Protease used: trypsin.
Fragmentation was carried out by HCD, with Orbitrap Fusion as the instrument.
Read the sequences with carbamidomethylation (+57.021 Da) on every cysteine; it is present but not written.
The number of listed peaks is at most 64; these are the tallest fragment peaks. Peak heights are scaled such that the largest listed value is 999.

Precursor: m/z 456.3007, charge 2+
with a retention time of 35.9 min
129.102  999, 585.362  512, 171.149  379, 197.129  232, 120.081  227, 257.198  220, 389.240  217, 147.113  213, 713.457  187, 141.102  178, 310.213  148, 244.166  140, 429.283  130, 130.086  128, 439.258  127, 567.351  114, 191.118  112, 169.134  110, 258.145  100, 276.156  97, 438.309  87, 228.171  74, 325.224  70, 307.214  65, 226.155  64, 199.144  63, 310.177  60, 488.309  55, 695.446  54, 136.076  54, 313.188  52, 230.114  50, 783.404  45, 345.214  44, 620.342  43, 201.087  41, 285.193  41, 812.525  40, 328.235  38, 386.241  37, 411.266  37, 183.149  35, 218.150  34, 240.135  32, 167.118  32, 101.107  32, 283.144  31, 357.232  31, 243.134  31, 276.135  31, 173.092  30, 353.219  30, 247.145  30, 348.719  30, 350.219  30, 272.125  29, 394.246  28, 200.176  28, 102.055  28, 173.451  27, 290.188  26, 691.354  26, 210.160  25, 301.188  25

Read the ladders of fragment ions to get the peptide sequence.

The neutral mass of the precursor (m/z 456.3007, 2+) is 910.587 Da.

Reading the y ions from the C-terminus, with water plus a proton (19.018) as the start:
y1 147.113: +128.095 = K
y2 276.156: +129.043 = E
y3 389.240: +113.084 = L/I
y4 488.309: +99.069 = V
y5 585.362: +97.053 = P
y6 713.457: +128.095 = K
y7 812.525: +99.068 = V
The whole peptide (MH+) lies 99.07 above the last y ion, matching V

matched_peptide = VVKPVLEK; calculated_mass = 910.585 Da. The steps do not tell L from I, so the letters chosen there are not shown by the ladders.

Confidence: 99%
Assignments: 129.10 is y1-H2O; 585.36 is y5; 171.15 is a2; 389.24 is y3; 147.11 is y1; 713.46 is y6; 310.21 is b3-NH3; 130.09 is y1-NH3; 439.26 is PVLE internal; 567.35 is y5-H2O; 258.15 is y2-H2O; 276.16 is y2; 438.31 is KPVL internal; 325.22 is VKP internal; 199.14 is b2; 488.31 is y4; 695.45 is y6-H2O; 812.53 is y7; 101.11 is immonium K; 357.23 is y6^2; 348.72 is y6-NH3^2; 102.06 is immonium E